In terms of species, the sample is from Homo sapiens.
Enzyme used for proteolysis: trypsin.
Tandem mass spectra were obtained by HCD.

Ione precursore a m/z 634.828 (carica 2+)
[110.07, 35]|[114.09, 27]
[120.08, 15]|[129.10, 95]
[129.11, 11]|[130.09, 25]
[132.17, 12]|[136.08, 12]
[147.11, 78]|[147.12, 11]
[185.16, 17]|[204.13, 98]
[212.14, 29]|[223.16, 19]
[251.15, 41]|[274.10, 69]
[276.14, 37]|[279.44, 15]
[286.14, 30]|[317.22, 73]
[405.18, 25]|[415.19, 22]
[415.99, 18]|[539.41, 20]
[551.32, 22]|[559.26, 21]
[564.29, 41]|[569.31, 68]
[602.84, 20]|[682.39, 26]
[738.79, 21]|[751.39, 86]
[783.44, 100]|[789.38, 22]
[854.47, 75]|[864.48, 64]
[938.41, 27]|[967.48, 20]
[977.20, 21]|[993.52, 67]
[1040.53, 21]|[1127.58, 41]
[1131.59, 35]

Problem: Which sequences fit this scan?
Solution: (ac)-VSGEATIGHVEK
Probability: 99%
Other possibilities: none

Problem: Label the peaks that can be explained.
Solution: 110.07 = imm. H; 114.09 = a1+; 129.10 = y1-H2O+; 130.09 = y1-NH3+; 147.11 = y1+; 274.10 = int(SGE); 286.14 = b3+; 415.19 = b4+; 564.29 = y11++; 569.31 = y5+; 682.39 = y6+; 783.44 = y7+; 854.47 = y8+; 993.52 = b10+; 1040.53 = y10+; 1127.58 = y11+